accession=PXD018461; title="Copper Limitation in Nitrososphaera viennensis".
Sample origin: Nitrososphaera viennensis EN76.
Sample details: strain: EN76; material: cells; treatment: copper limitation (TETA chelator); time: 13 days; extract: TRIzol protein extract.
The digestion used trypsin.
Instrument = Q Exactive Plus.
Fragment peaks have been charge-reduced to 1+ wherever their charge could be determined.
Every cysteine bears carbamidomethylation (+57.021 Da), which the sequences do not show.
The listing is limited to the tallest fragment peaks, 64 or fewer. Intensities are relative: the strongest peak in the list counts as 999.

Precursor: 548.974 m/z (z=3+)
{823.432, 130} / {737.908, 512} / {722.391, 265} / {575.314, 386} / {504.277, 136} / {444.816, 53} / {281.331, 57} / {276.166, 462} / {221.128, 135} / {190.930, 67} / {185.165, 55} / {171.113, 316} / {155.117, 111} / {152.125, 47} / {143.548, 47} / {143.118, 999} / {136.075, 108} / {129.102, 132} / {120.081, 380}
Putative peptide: AVPDRAIVTFAVETR (90%)
Molecular formula: C73H121N21O22
Theoretical neutral mass: 1643.8995 Da
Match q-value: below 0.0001
Protein: DUF541 domain-containing protein (NVIE_018610, A0A060HRG5)
Species: Nitrososphaera viennensis
Measured neutral mass: 1643.900 Da
Residues the ladder does not order: A1-V2, P3-V8, V12-E13, T14-R15
Peak identities:
{823.432, 130} <y(7)> / {737.908, 512} <y(13)++> / {722.391, 265} <y(6)> / {575.314, 386} <y(5)> / {504.277, 136} <y(4)> / {444.816, 53} <?> / {281.331, 57} <?> / {276.166, 462} <y(2)> / {221.128, 135} <?> / {190.930, 67} <?> / {185.165, 55} <?> / {171.113, 316} <b(2)> / {155.117, 111} <?> / {152.125, 47} <?> / {143.548, 47} <?> / {143.118, 999} <a(2)> / {136.075, 108} <?> / {129.102, 132} <?> / {120.081, 380} <F immonium>